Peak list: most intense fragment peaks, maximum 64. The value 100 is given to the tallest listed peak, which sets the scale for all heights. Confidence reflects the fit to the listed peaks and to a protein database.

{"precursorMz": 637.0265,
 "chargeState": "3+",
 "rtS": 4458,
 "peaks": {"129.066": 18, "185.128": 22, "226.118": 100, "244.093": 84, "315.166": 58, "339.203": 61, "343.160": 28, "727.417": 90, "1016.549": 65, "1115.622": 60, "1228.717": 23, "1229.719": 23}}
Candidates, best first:
#1 AGDVIPQIVDVVLEEGKK (confidence 90%)
Modified residues: none | Chemical formula: C85H145N21O28 | Monoisotopic mass: 1908.0568 Da | Intensity explained: 86% | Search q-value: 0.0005 | Organism: Brucella abortus | Measured neutral mass: 1908.058 Da | Order not fixed by the main ion series: A1-G2, P6-Q7, V9-K18
Peak assignments:
ion	m/z
b2	129.066
internal PQ	226.118
b3	244.093
a4	315.166
internal IPQ	339.203
b4	343.160
y13^2+	727.417
y10	1115.622
y11	1228.717
y11 M+1	1229.719

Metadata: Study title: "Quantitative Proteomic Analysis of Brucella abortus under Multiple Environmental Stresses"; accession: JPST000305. Sample from Brucella abortus. Experimental condition: strain: 104-M; material: cells. enzyme=trypsin. Data acquired on Q Exactive.